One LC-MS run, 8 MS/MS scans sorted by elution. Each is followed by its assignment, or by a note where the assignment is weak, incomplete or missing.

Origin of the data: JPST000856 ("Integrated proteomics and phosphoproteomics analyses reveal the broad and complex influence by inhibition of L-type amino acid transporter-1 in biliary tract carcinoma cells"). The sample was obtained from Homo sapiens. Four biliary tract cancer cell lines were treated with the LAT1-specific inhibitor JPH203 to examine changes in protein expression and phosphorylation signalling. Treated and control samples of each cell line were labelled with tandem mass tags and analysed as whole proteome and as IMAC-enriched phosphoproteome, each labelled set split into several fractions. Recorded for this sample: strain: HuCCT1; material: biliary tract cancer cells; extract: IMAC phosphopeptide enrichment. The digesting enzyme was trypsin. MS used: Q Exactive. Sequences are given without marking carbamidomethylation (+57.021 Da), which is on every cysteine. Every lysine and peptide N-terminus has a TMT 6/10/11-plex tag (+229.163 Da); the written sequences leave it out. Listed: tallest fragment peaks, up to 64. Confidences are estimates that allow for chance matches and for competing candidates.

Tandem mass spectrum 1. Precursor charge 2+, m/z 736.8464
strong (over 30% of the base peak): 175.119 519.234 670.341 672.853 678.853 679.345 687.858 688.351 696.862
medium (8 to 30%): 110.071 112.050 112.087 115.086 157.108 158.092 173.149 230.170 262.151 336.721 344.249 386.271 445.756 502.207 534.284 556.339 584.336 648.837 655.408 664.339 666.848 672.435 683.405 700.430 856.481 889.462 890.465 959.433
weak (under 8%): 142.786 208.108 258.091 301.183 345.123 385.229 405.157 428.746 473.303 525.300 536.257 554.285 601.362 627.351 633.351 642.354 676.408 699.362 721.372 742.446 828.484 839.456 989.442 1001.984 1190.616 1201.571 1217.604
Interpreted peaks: 112.087 imm. R-NH3, 157.108 y1-H2O, 158.092 y1-NH3, 175.119 y1, 230.170 whole tag, 262.151 y2, 345.123 PCS internal, 385.229 b5-H2O^2, 386.271 b1, 405.157 y3-NH3, 428.746 b6-H3PO4^2, 473.303 b2, 502.207 y4-NH3, 519.234 y4, 584.336 b3-NH3, 601.362 b3, 672.435 a4, 683.405 b4-NH3, 687.858 parent-H3PO4^2, 700.430 b4, 856.481 b6-H3PO4, 989.442 y9-H3PO4
Shortlist:
1. RSQVSS[+79.9663]PCSR	moderate, 80%
2. RSQVS[+79.9663]SPCSR	very weak, 15%
Observed mass: 1471.678 Da

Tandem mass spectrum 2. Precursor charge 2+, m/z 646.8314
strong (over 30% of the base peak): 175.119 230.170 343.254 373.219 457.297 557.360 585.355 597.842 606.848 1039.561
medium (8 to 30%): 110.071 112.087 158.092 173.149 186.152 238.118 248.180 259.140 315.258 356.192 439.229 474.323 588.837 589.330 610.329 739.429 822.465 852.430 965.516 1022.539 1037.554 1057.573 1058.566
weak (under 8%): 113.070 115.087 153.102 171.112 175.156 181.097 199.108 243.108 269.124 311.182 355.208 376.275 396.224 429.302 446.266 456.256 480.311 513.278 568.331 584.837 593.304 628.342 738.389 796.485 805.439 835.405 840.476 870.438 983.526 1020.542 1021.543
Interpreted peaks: 112.087 imm. R-NH3, 158.092 y1-NH3, 171.112 PT-CO internal, 175.119 y1, 181.097 PT-H2O internal, 199.108 PT internal, 230.170 whole tag, 243.108 NQ internal, 259.140 y2-NH3, 315.258 a1, 343.254 b1, 355.208 y3-H2O, 356.192 y3-NH3, 373.219 y3, 429.302 a2, 456.256 y4-H3PO4, 457.297 b2, 513.278 y5-H3PO4, 557.360 a3, 568.331 b3-NH3, 585.355 b3, 597.842 parent-H3PO4^2, 610.329 y6-H3PO4, 738.389 y7-H3PO4, 739.429 b5, 822.465 b6-H3PO4, 852.430 y8-H3PO4
Shortlist:
1. LNQPGT[+79.9663]PTR	very strong, 99%
Matched intensity: 64%; Observed mass: 1291.648 Da

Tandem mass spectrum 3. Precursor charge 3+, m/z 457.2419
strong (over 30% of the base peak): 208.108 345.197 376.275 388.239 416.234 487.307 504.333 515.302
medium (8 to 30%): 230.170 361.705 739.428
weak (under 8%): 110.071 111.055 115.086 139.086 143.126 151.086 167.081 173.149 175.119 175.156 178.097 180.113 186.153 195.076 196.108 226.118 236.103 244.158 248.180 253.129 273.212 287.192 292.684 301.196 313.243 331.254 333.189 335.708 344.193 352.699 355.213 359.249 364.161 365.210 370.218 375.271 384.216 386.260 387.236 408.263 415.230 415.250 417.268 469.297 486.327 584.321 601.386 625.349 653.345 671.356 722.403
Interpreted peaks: 226.118 PQ internal, 230.170 whole tag, 244.158 y2-NH3^2, 292.684 y3-NH3^2, 301.196 y3^2, 335.708 y4-H3PO4^2, 345.197 b1, 359.249 y1-NH3, 376.275 y1, 388.239 a2, 416.234 b2, 486.327 y2-H2O, 487.307 a3, 504.333 y2, 515.302 b3, 584.321 b4-H2O, 601.386 y3, 671.356 b5-H3PO4
Shortlist:
1. DAVSS[+79.9663]PQK	strong, 90%
2. DAVS[+79.9663]SPQK	very weak, 10%
Matched intensity: 69%; Observed mass: 1368.704 Da

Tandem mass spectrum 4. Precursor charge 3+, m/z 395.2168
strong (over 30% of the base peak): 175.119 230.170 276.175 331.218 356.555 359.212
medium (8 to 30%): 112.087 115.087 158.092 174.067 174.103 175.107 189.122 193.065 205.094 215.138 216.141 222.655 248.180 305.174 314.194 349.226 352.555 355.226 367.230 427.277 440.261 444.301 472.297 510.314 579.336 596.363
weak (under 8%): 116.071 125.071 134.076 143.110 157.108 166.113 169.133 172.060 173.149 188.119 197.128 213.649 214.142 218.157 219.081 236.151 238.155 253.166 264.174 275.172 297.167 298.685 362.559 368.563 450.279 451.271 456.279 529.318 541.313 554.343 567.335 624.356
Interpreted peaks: 112.087 imm. R-NH3, 157.108 y1-H2O, 158.092 y1-NH3, 166.113 y2^2, 175.119 y1, 214.142 y3-NH3^2, 222.655 y3^2, 230.170 whole tag, 264.174 y4-H3PO4^2, 314.194 y2-NH3, 331.218 y2, 359.212 b1, 362.559 parent-H3PO4^3, 427.277 y3-NH3, 444.301 y3, 456.279 b6-H3PO4^2, 472.297 b2, 541.313 b3-H2O
Shortlist:
1. ELST[+79.9663]LRR	moderate, 80%
2. ELS[+79.9663]TLRR	very weak, 15%
Observed mass: 1182.629 Da

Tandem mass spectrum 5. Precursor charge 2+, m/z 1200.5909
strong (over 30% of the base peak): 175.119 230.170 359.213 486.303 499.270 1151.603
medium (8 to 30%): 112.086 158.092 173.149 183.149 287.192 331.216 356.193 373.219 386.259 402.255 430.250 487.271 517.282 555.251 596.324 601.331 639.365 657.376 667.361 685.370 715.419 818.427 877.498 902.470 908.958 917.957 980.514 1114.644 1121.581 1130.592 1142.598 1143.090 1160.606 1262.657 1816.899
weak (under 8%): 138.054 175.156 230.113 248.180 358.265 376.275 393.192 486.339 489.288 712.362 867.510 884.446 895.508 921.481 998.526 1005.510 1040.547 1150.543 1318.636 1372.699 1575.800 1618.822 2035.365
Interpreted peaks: 112.086 imm. R-NH3, 158.092 y1-NH3, 175.119 y1, 230.170 whole tag, 331.216 a1, 356.193 y3-NH3, 359.213 b1, 373.219 y3, 402.255 a2, 430.250 b2, 486.303 y4, 499.270 b3-H3PO4, 555.251 PGRED internal, 596.324 b4-H3PO4, 601.331 y5, 667.361 b5-H3PO4, 712.362 y6-H2O, 818.427 y15^2, 877.498 b7-H3PO4, 902.470 y17^2, 908.958 b16-H3PO4^2, 1040.547 y9, 1151.603 parent-H3PO4^2, 1262.657 b11-H3PO4, 1618.822 y15-NH3, 1816.899 b16-H3PO4
Shortlist:
1. EAS[+79.9663]PAPLAQGEPGREDLPTR	very strong, 99%
Matched intensity: 62%; Observed mass: 2399.167 Da

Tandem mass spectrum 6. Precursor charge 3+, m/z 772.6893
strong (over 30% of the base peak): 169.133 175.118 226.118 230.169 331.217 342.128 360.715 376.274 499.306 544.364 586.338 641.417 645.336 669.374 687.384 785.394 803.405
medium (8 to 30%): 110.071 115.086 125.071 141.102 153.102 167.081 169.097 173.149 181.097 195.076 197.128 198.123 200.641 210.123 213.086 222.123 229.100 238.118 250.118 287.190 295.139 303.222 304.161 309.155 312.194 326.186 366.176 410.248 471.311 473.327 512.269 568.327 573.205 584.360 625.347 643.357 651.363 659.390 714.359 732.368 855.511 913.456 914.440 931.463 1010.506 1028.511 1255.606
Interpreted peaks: 141.102 PA-CO internal, 169.097 PA internal, 169.133 PV-CO internal, 175.118 y1, 197.128 PV internal, 198.123 PQ-CO internal, 226.118 PQ internal, 229.100 PM internal, 230.169 whole tag, 303.222 a1, 304.161 y2, 331.217 b1, 471.311 a3, 499.306 b3, 568.327 b4-H2O, 586.338 b4, 645.336 y5, 659.390 a5, 669.374 b5-H2O, 687.384 b5, 714.359 y6-H2O, 732.368 y6, 785.394 y7-H2O, 803.405 y7, 913.456 y8-H2O, 914.440 y8-NH3, 931.463 y8, 1010.506 y9-H2O, 1028.511 y9
Shortlist:
1. TPASTPVS[+79.9663]GT[+79.9663]PQASPMIER	moderate, 70%
2. TPAST[+79.9663]PVSGT[+79.9663]PQASPMIER	very weak, 20%
3. TPAST[+79.9663]PVS[+79.9663]GTPQASPMIER	very weak, 5%
Observed mass: 2315.046 Da

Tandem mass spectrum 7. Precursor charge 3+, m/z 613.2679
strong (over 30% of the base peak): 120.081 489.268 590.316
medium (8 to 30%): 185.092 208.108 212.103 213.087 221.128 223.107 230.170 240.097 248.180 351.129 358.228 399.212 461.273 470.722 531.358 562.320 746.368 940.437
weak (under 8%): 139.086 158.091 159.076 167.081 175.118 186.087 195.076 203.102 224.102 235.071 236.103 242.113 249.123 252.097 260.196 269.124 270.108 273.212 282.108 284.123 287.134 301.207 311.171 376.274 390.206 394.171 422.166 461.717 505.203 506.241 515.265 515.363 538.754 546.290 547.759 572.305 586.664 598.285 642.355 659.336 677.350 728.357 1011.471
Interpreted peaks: 120.081 imm. F, 158.091 GQ-CO internal, 159.076 TG internal, 185.092 PD-CO internal, 186.087 GQ internal, 203.102 TT internal, 213.087 PD internal, 221.128 TF-CO internal, 223.107 y2, 230.170 whole tag, 249.123 TF internal, 269.124 TGQ-H2O internal, 273.212 a1, 284.123 PDA internal, 287.134 TGQ internal, 301.207 b1, 358.228 b2, 461.273 a3, 489.268 b3, 562.320 a4, 572.305 b4-H2O, 590.316 b4, 659.336 b5-H2O, 677.350 b5, 746.368 b6-H3PO4
Shortlist:
1. AGMTSS[+79.9663]PDATTGQTFG	moderate, 80%
Observed mass: 1836.782 Da

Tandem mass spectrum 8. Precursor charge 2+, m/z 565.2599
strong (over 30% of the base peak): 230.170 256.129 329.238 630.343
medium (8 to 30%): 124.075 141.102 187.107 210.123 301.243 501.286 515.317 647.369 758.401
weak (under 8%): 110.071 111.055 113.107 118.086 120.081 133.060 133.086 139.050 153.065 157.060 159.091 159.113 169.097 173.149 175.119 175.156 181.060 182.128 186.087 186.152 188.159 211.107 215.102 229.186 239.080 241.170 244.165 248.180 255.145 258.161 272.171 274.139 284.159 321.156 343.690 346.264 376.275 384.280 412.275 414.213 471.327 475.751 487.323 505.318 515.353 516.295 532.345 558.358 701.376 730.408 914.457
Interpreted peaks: 118.086 y1, 159.091 imm. W, 187.107 y2-H2O, 230.170 whole tag, 274.139 y3-H3PO4, 301.243 a1, 329.238 b1, 487.323 a2, 515.317 b2, 630.343 b3, 730.408 a4, 758.401 b4, 914.457 b6-H3PO4
Shortlist:
1. VWDQS[+79.9663]SV	weak, 60%
2. VWDQSS[+79.9663]V	very weak, 35%
Observed mass: 1128.505 Da